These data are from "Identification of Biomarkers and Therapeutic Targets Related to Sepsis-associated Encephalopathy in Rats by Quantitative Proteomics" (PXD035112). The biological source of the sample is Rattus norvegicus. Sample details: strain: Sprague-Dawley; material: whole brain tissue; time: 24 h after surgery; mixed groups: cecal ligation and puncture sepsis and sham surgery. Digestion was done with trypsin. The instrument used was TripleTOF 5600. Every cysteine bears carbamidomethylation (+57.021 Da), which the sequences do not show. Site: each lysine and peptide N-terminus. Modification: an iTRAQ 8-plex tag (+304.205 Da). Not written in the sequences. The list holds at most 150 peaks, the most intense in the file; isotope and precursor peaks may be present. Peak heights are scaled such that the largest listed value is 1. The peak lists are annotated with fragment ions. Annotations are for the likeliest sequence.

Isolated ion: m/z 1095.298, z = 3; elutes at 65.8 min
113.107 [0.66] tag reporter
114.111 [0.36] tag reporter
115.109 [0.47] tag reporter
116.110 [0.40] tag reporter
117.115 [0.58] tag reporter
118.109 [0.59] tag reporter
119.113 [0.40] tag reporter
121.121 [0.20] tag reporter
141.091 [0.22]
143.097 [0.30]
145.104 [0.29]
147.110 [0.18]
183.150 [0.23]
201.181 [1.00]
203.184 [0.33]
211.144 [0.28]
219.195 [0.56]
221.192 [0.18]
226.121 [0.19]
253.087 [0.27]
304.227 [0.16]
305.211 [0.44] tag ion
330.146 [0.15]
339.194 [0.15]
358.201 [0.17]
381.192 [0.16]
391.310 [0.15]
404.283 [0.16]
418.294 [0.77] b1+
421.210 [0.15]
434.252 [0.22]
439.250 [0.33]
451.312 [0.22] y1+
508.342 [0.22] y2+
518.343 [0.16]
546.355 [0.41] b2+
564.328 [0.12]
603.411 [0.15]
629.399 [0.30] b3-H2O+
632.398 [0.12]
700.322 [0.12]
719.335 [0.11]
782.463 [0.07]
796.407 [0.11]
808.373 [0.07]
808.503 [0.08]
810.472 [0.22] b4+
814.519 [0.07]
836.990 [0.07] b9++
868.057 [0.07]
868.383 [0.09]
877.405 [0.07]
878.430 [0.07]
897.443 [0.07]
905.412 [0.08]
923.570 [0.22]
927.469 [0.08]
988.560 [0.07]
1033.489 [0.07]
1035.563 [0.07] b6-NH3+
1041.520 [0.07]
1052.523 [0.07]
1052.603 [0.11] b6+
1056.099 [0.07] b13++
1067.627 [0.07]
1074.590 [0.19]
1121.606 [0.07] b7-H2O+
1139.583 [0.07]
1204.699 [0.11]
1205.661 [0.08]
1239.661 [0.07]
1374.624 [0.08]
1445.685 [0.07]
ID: IQTYLESTKPIIDLYEEMGK
Confidence: high, 90%
Molecular formula: C128[13C]21H243N32[15N]3O44S
Bond coverage: 8 of 19
Protein match: UMP-CMP kinase (Cmpk1, Q4KM73)
Residues: 152-171
Organism: Rattus norvegicus
Order taken from the database: T3-Y4, L5-E6, S7-K9, P10-D13, L14-M18